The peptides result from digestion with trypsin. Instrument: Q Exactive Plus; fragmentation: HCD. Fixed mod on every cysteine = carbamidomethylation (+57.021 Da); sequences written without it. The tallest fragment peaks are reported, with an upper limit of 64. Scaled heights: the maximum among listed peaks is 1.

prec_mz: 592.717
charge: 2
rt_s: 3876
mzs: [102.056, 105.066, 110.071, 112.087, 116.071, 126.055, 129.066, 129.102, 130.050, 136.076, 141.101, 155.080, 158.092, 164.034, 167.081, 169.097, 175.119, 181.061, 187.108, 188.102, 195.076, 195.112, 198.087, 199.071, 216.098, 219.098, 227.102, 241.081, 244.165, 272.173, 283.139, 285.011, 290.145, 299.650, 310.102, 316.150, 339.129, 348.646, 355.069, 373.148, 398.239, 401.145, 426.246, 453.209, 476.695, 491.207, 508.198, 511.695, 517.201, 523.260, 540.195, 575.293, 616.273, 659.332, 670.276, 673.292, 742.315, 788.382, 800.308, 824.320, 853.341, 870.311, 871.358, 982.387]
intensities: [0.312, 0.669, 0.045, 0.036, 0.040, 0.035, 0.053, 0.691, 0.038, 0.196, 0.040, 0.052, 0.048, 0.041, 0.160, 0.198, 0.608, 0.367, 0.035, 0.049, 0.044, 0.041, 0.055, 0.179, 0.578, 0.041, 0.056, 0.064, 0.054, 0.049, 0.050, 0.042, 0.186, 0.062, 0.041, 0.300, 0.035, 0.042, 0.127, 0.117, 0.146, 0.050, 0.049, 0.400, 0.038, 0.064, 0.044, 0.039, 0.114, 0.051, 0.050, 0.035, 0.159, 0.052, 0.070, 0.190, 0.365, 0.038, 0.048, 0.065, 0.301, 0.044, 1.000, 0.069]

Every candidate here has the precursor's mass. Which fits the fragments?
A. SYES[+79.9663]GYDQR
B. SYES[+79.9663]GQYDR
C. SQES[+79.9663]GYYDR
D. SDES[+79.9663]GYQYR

The answer is C. Count the b and y ions that match: 1 for A, 3 for B, 6 for C and 2 for D.

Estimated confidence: 0.99
Identified fragments:
y7-H3PO4 871.358
y1 175.119
b2 216.098
y3 453.209
y6-H3PO4 742.315
E immonium 102.056
Y immonium 136.076
y5 673.292
y2 290.145
b2-NH3 199.071
y4 616.273
b2-H2O 198.087
y8-H2O²⁺ 540.195
a2 188.102
y1-NH3 158.092
R-NH3 immonium 112.087